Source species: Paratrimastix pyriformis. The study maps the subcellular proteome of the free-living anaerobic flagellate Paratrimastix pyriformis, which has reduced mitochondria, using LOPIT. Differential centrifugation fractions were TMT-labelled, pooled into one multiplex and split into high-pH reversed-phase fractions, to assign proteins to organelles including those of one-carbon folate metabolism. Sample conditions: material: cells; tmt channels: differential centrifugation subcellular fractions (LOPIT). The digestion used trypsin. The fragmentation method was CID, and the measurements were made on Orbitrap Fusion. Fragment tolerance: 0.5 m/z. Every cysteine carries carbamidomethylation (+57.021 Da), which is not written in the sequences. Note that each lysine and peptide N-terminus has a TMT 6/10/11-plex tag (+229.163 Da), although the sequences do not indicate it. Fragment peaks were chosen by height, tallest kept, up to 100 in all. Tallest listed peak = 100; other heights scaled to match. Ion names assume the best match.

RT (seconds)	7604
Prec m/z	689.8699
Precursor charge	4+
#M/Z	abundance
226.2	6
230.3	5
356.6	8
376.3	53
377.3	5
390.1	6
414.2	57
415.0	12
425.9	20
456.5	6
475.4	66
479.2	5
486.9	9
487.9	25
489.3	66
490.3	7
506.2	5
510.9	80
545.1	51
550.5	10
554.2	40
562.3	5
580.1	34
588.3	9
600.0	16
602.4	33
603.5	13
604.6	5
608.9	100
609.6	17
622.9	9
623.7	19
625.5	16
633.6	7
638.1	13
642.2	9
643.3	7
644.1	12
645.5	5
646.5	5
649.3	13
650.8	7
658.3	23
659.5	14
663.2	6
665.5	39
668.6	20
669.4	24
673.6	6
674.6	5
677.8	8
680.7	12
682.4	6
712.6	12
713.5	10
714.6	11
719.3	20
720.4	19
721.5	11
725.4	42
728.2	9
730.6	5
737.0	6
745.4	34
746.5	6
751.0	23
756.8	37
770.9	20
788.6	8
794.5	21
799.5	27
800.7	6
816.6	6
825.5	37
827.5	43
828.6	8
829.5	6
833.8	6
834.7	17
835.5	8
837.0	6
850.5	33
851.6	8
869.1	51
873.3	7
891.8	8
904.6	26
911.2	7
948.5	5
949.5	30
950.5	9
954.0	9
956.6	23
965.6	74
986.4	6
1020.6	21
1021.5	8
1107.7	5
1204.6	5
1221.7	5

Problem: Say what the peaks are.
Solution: 376.3 [y1]; 377.3 [y1 M+1]; 414.2 [y5++]; 475.4 [b7++]; 487.9 [y6++]; 489.3 [y2]; 490.3 [y2 M+1]; 510.9 [b8++]; 545.1 [y7++]; 588.3 [b4]; 602.4 [y3]; 603.5 [y3 M+1]; 608.9 [y9++]; 625.5 [b10-H2O++]; 665.5 [y10++]; 669.4 [b5-H2O]; 712.6 [y4-H2O]; 714.6 [b11++]; 730.6 [y4]; 745.4 [y11++]; 770.9 [b12++]; 799.5 [b13++]; 825.5 [y12++]; 827.5 [y5]; 828.6 [y5 M+1]; 850.5 [b6]; 851.6 [b6 M+1]; 869.1 [y13++]; 904.6 [y14++]; 949.5 [b7]; 950.5 [b7 M+1]; 954.0 [y15++]; 956.6 [y6-H2O or b16-H2O++]; 965.6 [b16++]; 1020.6 [b8]; 1021.5 [b8 M+1]; 1107.7 [b9]

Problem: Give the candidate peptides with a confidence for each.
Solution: SLGTVYVASCCLGANM(+15.99)PQLLK
Conf.: very strong, 99%